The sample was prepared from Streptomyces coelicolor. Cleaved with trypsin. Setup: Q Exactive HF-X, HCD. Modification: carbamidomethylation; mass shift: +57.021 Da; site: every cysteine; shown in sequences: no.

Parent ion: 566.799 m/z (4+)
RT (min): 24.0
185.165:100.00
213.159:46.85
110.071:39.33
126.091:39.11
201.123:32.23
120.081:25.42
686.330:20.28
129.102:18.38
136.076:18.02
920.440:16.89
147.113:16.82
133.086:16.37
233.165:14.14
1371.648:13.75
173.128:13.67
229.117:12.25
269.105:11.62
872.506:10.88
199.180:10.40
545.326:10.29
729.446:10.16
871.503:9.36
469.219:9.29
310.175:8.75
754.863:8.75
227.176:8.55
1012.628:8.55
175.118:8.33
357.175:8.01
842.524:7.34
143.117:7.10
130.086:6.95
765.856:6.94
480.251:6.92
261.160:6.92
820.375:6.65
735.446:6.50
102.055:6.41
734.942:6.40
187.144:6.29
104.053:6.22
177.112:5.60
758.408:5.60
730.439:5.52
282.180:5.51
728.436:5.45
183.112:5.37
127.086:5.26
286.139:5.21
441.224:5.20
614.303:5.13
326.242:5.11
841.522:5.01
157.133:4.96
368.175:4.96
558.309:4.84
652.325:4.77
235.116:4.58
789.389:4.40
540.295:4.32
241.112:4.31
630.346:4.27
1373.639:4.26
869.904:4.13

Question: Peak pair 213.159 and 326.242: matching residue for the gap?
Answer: Difference 113.083, in line with leucine or isoleucine (L/I) (residue mass 113.084).

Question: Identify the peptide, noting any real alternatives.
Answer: VLLVTVMHPAEDK(ac)HNEVYK - very high, 99%

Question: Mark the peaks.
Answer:
102.055: immonium E
104.053: immonium M
110.071: immonium H
126.091: immonium K(ac)-NH3
129.102: y1-H2O
130.086: y1-NH3
136.076: immonium Y
143.117: immonium K(ac)
147.113: y1
173.128: internal-VT-CO
183.112: internal-VT-H2O
185.165: a2
199.180: internal-LL-CO
201.123: internal-VT
213.159: b2
227.176: internal-LL
229.117: internal-EV
235.116: internal-HP
241.112: internal-MH-CO
269.105: internal-MH
286.139: internal-DK(ac)
310.175: y2
326.242: b3
368.175: internal-VMH
469.219: internal-TVMH
480.251: y7 2+
652.325: y5
686.330: y11 2+
754.863: y12 2+
789.389: y6
820.375: y13 2+
869.904: y14 2+
920.440: y15 2+
1371.648: y11

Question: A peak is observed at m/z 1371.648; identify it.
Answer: m/z 1371.648 is labelled y11, which refers to the last 11 residues (PAEDKHNEVYK), charge 1+.

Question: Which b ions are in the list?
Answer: b2 and b3.